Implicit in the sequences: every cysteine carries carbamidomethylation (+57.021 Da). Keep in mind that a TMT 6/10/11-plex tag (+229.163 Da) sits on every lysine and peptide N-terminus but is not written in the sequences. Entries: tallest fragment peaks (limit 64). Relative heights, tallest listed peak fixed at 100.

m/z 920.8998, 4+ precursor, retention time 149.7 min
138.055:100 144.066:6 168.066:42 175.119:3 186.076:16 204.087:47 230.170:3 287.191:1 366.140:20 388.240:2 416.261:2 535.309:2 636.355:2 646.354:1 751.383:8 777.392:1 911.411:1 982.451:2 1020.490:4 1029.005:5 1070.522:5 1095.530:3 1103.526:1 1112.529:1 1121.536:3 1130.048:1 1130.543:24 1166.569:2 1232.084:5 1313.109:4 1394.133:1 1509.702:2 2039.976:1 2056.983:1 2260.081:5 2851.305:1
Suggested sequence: GTFTDCALAN[Glycan:HexNAc4Hex5]MTEQIR at M+1 [0.90]
Mods: an N-glycan of composition HexNAc4Hex5 on N10
Elemental formula: C145[13C]4H244N27[15N]O74S2
Calculated mass: 3678.5737 Da
Explained intensity: 94%
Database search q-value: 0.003
Residues the ladder does not order: T12-E13, Q14-I15
Peak identities: 138.055 -> HexNAc fragment, 144.066 -> HexNAc fragment, 168.066 -> HexNAc-2H2O, 175.119 -> y1, 186.076 -> HexNAc-H2O, 204.087 -> HexNAc, 230.170 -> cleaved tag, 287.191 -> b1, 366.140 -> HexHexNAc, 388.240 -> b2, 416.261 -> y3, 535.309 -> b3, 636.355 -> b4, 646.354 -> y5, 751.383 -> b5, 777.392 -> y6, 911.411 -> b6, 982.451 -> b7, 1029.005 -> Y0(2+), 1095.530 -> b8, 1130.543 -> Y1(2+), 1166.569 -> b9, 1232.084 -> Y2(2+), 1313.109 -> Y3(2+), 1394.133 -> Y4(2+), 2056.983 -> Y0, 2260.081 -> Y1

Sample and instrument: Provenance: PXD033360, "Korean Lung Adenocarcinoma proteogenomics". The analysed material came from Homo sapiens. Digested with trypsin. Data were collected with HCD fragmentation on Q Exactive.